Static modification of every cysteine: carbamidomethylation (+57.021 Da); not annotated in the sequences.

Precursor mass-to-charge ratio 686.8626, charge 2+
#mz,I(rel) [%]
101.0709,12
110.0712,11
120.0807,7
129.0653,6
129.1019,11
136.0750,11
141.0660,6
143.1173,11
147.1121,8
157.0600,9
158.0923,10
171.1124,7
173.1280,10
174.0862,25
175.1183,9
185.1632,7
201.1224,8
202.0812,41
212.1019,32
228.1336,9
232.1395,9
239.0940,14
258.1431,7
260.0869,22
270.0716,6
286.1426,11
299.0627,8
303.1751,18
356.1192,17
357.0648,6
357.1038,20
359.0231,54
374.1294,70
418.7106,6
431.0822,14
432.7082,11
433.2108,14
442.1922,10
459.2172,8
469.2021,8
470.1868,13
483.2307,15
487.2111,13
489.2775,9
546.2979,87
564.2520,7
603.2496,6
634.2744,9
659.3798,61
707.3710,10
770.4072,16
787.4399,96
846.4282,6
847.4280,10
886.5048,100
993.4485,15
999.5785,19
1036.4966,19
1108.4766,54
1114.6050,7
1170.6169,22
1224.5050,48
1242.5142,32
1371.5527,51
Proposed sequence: NSGDIVQLGSVAGR
P(correct): 0.99
Mods: none | Formula: C56H97N19O21 | Share of listed intensity explained: 56% | Cleavages seen: 11 of 13 | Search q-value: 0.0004
Marked peaks: Q immonium = 101.07, int. AG = 129.07, int. LG-CO = 143.12, y1-NH3 = 158.09, int. LG = 171.11, a2 = 174.09, y1 = 175.12, b2 = 202.08, int. VQ = 228.13, y2 = 232.14, int. LGS = 258.14, int. SGD = 260.09, y3 = 303.18, b4-H2O = 356.12, b4-NH3 = 357.10, b4 = 374.13, a5 = 459.22, b5-H2O = 469.20, b5-NH3 = 470.19, b5 = 487.21, y5 = 489.28, y6 = 546.30, y7 = 659.38, y8-NH3 = 770.41, y8 = 787.44, y9 = 886.50, y10 = 999.58, y11 = 1114.61

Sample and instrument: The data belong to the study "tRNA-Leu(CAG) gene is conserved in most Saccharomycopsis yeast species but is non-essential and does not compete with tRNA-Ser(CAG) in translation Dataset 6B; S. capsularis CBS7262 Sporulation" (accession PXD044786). Sample organism: Saccharomycopsis capsularis. Sample conditions: strain: CBS7262; material: cells; treatment: sporulation conditions; medium: YM agar; time: 24 days at 25°C. Enzyme used for proteolysis: trypsin. Spectrometer: Q Exactive. Fragments with a clear isotope pattern were recalculated as singly charged ions.